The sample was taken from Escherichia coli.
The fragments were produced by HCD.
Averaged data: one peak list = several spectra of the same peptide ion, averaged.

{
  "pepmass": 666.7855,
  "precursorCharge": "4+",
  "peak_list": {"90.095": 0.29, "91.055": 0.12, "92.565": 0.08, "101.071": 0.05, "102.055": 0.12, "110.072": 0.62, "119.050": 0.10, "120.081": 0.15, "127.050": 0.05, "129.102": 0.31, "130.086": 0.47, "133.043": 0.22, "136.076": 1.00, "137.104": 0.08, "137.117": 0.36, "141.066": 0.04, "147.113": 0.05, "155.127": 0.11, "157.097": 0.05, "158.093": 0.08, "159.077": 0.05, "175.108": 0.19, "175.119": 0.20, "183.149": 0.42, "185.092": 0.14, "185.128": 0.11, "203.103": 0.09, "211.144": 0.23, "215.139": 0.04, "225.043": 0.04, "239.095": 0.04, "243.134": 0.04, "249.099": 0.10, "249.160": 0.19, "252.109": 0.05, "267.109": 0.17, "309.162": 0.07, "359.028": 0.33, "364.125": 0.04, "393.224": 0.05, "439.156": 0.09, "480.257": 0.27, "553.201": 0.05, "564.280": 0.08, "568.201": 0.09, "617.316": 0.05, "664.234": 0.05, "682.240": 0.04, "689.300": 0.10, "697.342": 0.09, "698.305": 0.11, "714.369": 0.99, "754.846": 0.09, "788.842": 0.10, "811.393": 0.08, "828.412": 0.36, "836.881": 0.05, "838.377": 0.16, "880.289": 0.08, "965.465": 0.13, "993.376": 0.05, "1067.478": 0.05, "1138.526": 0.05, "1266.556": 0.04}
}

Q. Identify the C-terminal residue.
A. The residue is arginine (R).

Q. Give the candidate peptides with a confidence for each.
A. TTC[+57.0215]GCGEGNLYIEGDEHNPHSAFR
Probability: 99%

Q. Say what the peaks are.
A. imm E 102.055; imm H 110.072; imm F 120.081; imm C(cam) 133.043; imm Y 136.076; SA-H2O internal 141.066; y1-NH3 158.093; SA internal 159.077; a2 175.108; y1 175.119; b2-H2O 185.092; b2 203.103; IE-CO internal 215.139; IE internal 243.134; EH-H2O internal 249.099; HN internal 252.109; EH internal 267.109; y5^2 309.162; y3 393.224; GDEH internal 439.156; y4 480.257; y5 617.316; y12-H2O^2 689.300; y6-NH3 697.342; y12^2 698.305; y6 714.369; y13^2 754.846; y7 828.412; b9 880.289; y8 965.465; b10 993.376; y11 1266.556

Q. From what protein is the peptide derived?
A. Hydrogenase maturation factor HypB (hypB, P0AAN3), residues 3 to 26.

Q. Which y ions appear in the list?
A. y1, y3, y4, y5, y6, y7, y8, y11, y12 and y13.